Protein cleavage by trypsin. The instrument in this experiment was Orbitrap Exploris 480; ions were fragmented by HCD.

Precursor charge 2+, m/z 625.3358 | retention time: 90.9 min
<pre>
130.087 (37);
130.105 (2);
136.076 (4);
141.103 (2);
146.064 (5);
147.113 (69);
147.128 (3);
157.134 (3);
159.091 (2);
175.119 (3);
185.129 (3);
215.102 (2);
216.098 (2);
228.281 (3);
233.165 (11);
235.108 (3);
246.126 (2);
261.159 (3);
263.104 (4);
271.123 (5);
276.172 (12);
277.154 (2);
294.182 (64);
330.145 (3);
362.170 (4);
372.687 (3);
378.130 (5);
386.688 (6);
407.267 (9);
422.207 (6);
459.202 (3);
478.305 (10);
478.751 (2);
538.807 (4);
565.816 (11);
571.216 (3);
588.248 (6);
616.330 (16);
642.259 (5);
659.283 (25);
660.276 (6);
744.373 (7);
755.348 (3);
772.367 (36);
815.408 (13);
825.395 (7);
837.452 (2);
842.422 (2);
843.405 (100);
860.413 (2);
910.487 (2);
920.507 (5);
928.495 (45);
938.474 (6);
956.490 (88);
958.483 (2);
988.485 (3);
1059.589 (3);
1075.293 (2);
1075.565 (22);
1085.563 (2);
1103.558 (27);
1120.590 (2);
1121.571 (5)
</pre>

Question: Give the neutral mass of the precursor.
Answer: 1248.657 Da, where the mass equals 2 times (m/z − 1.00728).

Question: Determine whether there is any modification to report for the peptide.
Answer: Yes, the peptide is modified: acetylation on the N-terminus.

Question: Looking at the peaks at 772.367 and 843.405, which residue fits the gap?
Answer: It works out to 71.038, which fits alanine (A) (residue mass 71.037).

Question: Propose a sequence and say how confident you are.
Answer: (+42.01)-MREEAIALFK - high

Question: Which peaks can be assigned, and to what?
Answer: 843.41 (b_7) | 956.49 (b_8) | 147.11 (y_1) | 294.18 (y_2) | 928.50 (a_8) | 130.09 (y_1-17) | 772.37 (b_6) | 1103.56 (b_9) | 659.28 (b_5) | 1075.57 (a_9) | 616.33 (parent-18^2+) | 815.41 (a_7) | 276.17 (y_2-18) | 233.17 (internal LF-28) | 478.31 (y_4) | 407.27 (y_3) | 744.37 (a_6) | 825.40 (b_7-18) | 422.21 (b_7^2+) | 588.25 (b_4) | 938.47 (b_8-18) | 386.69 (b_6^2+) | 920.51 (y_8) | 146.06 (a_1) | 642.26 (b_5-17) | 538.81 (y_9^2+) | 261.16 (internal LF) | 185.13 (internal AI) | 571.22 (b_4-17) | 157.13 (internal AI-28) | 755.35 (b_6-17) | 330.15 (b_5^2+) | 459.20 (b_3) | 1059.59 (y_9-17) | 478.75 (b_8^2+) | 277.15 (y_2-17)

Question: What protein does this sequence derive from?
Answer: Arylphorin (100862800, G9I6Y1), residues 101 to 110 (not unique: other genes encoding it, 1).

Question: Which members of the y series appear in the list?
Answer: y1, y2, y3, y4, y8 and y9.